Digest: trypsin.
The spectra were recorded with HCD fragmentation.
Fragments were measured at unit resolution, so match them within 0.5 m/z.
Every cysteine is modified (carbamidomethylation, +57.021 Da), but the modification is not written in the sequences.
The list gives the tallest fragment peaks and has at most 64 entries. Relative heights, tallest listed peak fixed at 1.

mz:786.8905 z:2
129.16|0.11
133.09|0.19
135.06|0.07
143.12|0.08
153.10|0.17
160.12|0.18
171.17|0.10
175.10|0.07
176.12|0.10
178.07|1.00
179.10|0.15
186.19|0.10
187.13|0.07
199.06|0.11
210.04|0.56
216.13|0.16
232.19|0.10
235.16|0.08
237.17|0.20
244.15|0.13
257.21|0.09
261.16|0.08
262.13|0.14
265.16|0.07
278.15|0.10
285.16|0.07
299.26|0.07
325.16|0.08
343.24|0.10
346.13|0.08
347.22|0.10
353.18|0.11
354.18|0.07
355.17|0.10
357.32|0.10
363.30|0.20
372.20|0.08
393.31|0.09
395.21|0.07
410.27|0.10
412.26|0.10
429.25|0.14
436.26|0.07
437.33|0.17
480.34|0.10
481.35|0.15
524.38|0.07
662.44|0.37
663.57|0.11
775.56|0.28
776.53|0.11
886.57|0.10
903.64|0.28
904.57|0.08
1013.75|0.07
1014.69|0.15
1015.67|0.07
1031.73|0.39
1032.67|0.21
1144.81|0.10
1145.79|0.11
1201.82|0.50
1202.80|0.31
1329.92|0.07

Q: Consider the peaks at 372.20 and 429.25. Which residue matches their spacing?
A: Observed 57.05, residue mass 57.02, matched to glycine (G).

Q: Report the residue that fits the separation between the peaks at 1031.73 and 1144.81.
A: For a gap of 113.08, the match is leucine or isoleucine (L/I), with residue mass 113.08.

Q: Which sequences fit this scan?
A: NEQGIQQIGLEMGR (99%)

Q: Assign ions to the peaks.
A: y11 (1201.82); y9 (1031.73); y6 (662.44); y11 13C (1202.80); y8 (903.64); y7 (775.56); y9 13C (1032.67); y3 (363.30); a2 (216.13); y9-NH3 (1014.69); b4 (429.25); b2 (244.15); y6 13C (663.57); y7 13C (776.53); b4-NH3 (412.26); y8-NH3 (886.57); b3-NH3 (355.17); y2 (232.19); y10 (1144.81); y8 13C (904.57); b3 (372.20); y3-NH3 (346.13); y9-H2O (1013.75); y1 (175.10); y9-NH3 13C (1015.67); b5-H2O (524.38); y12 (1329.92)

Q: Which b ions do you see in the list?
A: b2, b3 and b4.